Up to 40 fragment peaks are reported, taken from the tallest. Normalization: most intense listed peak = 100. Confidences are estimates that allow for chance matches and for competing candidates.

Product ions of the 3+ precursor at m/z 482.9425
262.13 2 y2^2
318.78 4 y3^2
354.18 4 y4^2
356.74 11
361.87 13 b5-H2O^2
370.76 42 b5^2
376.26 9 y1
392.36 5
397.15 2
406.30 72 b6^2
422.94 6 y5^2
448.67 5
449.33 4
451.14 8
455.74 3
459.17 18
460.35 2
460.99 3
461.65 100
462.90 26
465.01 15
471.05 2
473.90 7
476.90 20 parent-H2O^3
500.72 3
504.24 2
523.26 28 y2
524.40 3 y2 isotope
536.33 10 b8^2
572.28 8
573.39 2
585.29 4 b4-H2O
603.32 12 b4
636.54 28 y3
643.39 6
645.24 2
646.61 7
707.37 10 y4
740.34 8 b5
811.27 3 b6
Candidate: (tmt)-TNASHAIM(ox)K(tmt)
Reliability: 99%
Other candidates: none
Modifications: a TMT 6/10/11-plex tag on the N-terminus, oxidation on M8 and a TMT 6/10/11-plex tag on K9
Chemical formula: C56[13C]8H109N15[15N]2O18S
Error: -0.7 ppm
Backbone bonds with an ion: 5 of 8
Protein: U3 small nucleolar RNA-associated protein 20 (UTP20, P35194)
Location: 1365-1373
Stretches of unproven order: T1-S4

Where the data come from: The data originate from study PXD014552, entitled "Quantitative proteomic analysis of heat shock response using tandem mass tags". Organism of origin: Saccharomyces cerevisiae. The sample: run type: fraction series; method: TMT 2-plex, multinotch SPS-MS3, Orbitrap Fusion; fraction: fraction 20. Fragment masses are of low resolution, good to about 0.5 m/z.